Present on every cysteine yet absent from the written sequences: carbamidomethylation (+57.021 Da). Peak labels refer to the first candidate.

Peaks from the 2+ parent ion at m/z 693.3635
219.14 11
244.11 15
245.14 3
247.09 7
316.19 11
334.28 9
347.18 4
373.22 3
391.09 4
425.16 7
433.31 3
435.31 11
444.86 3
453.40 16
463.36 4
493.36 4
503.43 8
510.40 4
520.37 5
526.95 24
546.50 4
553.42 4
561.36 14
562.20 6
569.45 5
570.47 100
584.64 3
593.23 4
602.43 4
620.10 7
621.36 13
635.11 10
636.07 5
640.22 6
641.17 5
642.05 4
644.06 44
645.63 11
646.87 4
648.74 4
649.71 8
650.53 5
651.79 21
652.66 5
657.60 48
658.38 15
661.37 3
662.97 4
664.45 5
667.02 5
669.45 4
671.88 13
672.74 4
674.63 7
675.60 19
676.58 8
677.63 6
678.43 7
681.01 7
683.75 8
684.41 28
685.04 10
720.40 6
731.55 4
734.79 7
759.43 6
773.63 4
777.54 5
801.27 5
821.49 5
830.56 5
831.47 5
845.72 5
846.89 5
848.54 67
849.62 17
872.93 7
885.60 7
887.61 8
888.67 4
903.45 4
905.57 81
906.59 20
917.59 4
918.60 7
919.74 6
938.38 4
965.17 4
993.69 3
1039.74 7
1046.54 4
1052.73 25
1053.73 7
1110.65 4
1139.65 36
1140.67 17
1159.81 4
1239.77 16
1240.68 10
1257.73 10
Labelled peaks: 347.18 y_3; 503.43 y_4; 848.54 y_7; 905.57 y_8; 1052.73 y_9; 526.95 y_9²⁺; 1139.65 y_10; 570.47 y_10²⁺; 644.06 y_11²⁺; 334.28 b_3; 1039.74 b_9; 1110.65 b_10; 1239.77 b_11; 830.56 y_7-H2O; 887.61 y_8-H2O; 561.36 y_10-H2O²⁺; 635.11 y_11-H2O²⁺; 316.19 b_3-H2O; 463.36 b_4-H2O; 520.37 b_5-H2O; 219.14 a_2; 510.40 a_5; 453.40 y_8²⁺ or a_4; 684.41 p-H2O²⁺; 849.62 y_7+i; 888.67 y_8-H2O+i; 906.59 y_8+i; 1053.73 y_9+i; 1140.67 y_10+i; 1240.68 b_11+i
Match: VFSFGPTFRAEK, probability 0.99
Mass error: -1.1 ppm
Bond coverage: 9 of 11
From protein: Asparagine--tRNA ligase (asnS, P39772)
Order not fixed by the main ion series: P6-F8

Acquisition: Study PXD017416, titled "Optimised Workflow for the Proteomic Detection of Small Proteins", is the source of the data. The sample material stems from Bacillus subtilis subsp. subtilis str. 168. Peptides were produced with trypsin as the protease. Frag. method: CID. Low-resolution MS/MS; allow 0.5 m/z on fragment masses.